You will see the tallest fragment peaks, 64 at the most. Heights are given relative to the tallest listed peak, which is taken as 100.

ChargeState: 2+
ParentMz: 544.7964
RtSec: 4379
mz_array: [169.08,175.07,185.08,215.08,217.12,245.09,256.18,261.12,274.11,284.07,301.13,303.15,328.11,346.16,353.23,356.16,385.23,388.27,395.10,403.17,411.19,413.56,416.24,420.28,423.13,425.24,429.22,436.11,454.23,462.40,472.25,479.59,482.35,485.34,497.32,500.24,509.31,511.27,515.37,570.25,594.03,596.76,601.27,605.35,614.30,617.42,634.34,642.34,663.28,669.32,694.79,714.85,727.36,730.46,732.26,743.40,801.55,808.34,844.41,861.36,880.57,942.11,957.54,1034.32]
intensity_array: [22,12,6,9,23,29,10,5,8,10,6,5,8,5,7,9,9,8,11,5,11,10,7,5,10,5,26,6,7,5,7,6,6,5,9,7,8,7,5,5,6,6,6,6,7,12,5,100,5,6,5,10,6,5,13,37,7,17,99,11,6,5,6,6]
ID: LMTTPEIQR
Confidence: near certain, 99%
Mods: none
Formula: C46H81N13O15S
Bonds covered: 6 of 8
Measured neutral mass: 1087.578 Da
Peak annotations:
175.07  y1
303.15  y2
416.24  y3
642.34  y5
743.40  y6
844.41  y7
245.09  b2
346.16  b3
957.54  y8-H2O
328.11  b3-H2O
429.22  b4-H2O
217.12  a2

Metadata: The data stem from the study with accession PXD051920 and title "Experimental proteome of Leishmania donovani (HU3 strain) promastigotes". Origin (species): Leishmania donovani. The sample: strain: HU3; material: promastigote cells; time: mid-logarithmic growth phase; medium: RPMI with 10% fetal bovine serum and hemin. Proteolytic enzyme: trypsin. Instrument of acquisition: LTQ Orbitrap Velos. Low-resolution MS/MS; allow 0.5 m/z on fragment masses.